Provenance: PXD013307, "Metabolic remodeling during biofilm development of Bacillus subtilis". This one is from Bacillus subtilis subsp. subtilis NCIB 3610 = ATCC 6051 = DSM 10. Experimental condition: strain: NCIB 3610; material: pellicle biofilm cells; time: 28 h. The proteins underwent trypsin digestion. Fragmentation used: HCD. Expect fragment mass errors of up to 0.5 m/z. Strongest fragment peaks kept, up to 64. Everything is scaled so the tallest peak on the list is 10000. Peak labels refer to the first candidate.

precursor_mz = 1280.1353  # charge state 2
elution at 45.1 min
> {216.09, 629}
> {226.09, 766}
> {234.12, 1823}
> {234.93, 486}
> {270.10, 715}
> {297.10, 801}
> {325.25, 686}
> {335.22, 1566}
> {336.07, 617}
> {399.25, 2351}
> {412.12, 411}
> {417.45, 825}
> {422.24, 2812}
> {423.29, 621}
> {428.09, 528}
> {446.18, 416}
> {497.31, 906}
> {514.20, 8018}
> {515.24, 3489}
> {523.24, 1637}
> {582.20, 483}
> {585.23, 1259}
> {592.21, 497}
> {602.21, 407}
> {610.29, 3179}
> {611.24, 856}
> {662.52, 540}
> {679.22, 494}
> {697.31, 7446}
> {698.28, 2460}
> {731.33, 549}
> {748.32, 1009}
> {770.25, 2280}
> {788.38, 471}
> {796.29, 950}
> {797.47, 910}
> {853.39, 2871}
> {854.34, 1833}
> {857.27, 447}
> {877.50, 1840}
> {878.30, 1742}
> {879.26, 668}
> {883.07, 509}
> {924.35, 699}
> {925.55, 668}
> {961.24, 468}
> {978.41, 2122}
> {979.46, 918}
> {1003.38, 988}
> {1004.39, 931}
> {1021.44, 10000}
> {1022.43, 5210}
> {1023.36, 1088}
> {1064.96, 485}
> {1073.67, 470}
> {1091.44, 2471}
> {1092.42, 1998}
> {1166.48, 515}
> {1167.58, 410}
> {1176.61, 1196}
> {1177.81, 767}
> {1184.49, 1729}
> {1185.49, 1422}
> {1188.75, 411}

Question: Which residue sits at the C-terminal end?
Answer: The residue is lysine (K).

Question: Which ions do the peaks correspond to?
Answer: 234.12 y2 +SK; 335.22 y3 +T; 422.24 y4 +S; 523.24 y5 +T; 610.29 y6 +S; 697.31 y7 +S; 796.29 y8 +V; 853.39 y9 +G; 924.35 y10 +A; 1021.44 y11 +P; 1184.49 y12 +Y; 270.10 b2 +RL; 399.25 b3 +E; 514.20 b4 +D; 585.23 b5 +A; 748.32 b6 +Y; 877.50 b7 +E; 978.41 b8 +T; 1091.44 b9 +L; 216.09 y2-H2O; 592.21 y6-H2O; 1003.38 y11-H2O; 1166.48 y12-H2O; 497.31 b4-NH3; 731.33 b6-NH3; 1176.61 a10; 423.29 y4 isotope; 515.24 b4 isotope; 611.24 y6 isotope; 698.28 y7 isotope; 854.34 y9 isotope; 979.46 b8 isotope; 1022.43 y11 isotope; 1092.42 b9 isotope; 1185.49 y12 isotope

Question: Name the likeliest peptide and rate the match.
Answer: RLEDAYETLLGNYPAGVSSTSTSK
Estimated probability: 99%

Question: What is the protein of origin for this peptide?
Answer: Type II restriction enzyme BsuMI component YdiR (ydiR, O35025), residues 6 to 29.